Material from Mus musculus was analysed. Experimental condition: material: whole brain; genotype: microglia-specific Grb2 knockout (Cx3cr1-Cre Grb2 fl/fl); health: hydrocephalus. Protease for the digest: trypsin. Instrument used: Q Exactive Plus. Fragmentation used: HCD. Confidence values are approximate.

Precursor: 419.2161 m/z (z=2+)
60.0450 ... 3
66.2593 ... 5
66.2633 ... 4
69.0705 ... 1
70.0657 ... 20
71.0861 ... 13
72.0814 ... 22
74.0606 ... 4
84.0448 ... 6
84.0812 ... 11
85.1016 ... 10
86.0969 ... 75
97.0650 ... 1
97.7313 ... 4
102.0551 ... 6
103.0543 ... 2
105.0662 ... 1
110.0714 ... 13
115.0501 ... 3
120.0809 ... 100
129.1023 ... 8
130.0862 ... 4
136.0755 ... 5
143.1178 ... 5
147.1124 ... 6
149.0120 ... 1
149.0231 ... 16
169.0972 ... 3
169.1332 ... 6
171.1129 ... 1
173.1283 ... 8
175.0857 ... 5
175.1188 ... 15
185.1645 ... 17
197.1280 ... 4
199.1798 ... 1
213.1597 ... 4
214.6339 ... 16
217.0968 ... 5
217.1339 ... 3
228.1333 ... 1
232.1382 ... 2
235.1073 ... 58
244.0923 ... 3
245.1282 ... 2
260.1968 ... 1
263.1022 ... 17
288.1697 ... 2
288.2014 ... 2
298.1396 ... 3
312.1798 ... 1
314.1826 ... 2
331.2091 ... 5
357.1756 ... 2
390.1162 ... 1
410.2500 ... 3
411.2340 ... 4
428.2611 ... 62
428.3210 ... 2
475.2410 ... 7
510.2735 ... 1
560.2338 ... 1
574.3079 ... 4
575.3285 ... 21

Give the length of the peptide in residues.
7 residues long.

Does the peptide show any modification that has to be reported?
No modification to report.

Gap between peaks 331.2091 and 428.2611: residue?
gap=97.0520; residue=proline (P); residue mass=97.0528

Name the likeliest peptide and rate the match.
{"DFFPVGR": "98%"}

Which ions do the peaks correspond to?
y1 175.12, y2 232.14, y3 331.21, y4 428.26, y4++ 214.63, y5 575.33, y5++ 288.17, b2 263.10, y3-NH3 314.18, y4-H2O 410.25, y4-NH3 411.23, a2 235.11, internal-PV-CO 169.13, internal-PV 197.13, internal-FP-CO 217.13, internal-FP 245.13, Imm-P 70.07, Imm-V 72.08, Imm-F 120.08

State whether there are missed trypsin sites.
No site was missed.

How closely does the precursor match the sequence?
The calculated value is m/z 419.2163, and the resulting error is -0.5 ppm.